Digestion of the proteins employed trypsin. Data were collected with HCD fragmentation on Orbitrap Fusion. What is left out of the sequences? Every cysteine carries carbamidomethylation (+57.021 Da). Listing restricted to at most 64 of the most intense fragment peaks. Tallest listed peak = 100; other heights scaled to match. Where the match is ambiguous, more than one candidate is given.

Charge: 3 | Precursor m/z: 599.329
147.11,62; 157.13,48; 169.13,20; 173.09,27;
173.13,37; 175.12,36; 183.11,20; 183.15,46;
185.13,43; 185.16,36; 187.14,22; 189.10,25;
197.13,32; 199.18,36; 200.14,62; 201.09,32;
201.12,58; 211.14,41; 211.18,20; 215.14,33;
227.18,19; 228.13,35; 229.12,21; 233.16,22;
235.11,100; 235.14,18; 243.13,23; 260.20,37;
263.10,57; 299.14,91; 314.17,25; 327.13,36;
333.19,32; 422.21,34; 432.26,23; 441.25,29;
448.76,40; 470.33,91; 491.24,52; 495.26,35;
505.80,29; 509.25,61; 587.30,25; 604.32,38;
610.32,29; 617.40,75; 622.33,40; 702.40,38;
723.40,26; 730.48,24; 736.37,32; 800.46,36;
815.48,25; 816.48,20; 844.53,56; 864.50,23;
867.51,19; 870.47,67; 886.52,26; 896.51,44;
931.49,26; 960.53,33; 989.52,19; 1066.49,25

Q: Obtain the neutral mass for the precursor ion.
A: First m/z − 1.00728, then × 3: 1794.965 Da.

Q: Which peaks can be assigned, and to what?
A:
147.11	y(1)
187.14	y(3)++
260.20	y(2)
422.21	b(4)
470.33	y(4)
491.24	b(5)-H2O
509.25	b(5)
604.32	b(6)-H2O
617.40	y(5)
622.33	b(6)
730.48	y(6)
736.37	b(7)
844.53	y(7)
1066.49	b(10)

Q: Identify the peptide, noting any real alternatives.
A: {"HGNLSINSENIFPIIK": "almost certain"}

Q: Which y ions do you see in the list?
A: y1, y2, y3, y4, y5, y6 and y7.

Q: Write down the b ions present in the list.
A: b4, b5, b6, b7 and b10.